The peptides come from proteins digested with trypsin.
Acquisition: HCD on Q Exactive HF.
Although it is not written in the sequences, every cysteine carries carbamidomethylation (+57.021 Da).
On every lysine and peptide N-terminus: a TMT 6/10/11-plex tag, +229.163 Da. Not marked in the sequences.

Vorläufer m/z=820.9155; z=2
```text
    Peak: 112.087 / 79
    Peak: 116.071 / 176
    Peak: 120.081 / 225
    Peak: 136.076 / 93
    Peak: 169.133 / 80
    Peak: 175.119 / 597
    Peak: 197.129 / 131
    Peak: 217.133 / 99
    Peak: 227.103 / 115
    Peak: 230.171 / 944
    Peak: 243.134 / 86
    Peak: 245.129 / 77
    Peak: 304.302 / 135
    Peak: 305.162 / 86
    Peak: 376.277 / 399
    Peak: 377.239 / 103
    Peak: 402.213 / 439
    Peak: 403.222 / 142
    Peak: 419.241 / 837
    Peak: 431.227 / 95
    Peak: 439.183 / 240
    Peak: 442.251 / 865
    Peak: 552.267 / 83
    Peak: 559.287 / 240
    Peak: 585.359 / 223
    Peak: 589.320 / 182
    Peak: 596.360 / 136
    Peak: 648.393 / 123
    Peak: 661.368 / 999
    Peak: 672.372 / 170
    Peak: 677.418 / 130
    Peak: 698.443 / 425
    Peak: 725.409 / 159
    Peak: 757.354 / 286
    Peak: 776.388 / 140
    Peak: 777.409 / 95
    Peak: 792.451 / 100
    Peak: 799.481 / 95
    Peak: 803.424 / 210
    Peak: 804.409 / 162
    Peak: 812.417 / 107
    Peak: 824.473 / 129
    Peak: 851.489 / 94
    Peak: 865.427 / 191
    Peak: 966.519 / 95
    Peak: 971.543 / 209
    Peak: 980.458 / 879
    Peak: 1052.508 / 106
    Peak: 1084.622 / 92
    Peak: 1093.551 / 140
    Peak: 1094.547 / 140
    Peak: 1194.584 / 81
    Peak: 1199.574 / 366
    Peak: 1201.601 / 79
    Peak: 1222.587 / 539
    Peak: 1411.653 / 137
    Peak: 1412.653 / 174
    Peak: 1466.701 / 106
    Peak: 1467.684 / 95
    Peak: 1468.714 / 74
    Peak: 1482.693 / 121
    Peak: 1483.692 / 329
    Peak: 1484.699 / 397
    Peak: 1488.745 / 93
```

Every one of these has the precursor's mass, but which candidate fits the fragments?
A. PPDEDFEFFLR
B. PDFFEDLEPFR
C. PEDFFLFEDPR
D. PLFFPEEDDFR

B (PDFFEDLEPFR).

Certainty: high
Peak assignments: 175.119 (y(1)+ +R), 419.241 (y(3)+ +PF), 661.368 (y(5)+ +LE), 776.388 (y(6)+ +D), 1052.508 (y(8)+ +FE), 1199.574 (y(9)+ +F), 442.251 (b(2)+ +PD), 589.320 (b(3)+ +F), 865.427 (b(5)+ +FE), 980.458 (b(6)+ +D), 1093.551 (b(7)+ +L), 1222.587 (b(8)+ +E), 1466.701 (b(10)+ +PF), 305.162 (y(2)-NH3+), 402.213 (y(3)-NH3+), 1194.584 (a(8)+), 217.133 (int(PF-CO)), 227.103 (int(EP)), 243.134 (int(LE)), 245.129 (int(PF)), 112.087 (R-NH3 immonium), 120.081 (F immonium), 230.171 (cleaved tag), 1094.547 (b(7)+ 13C)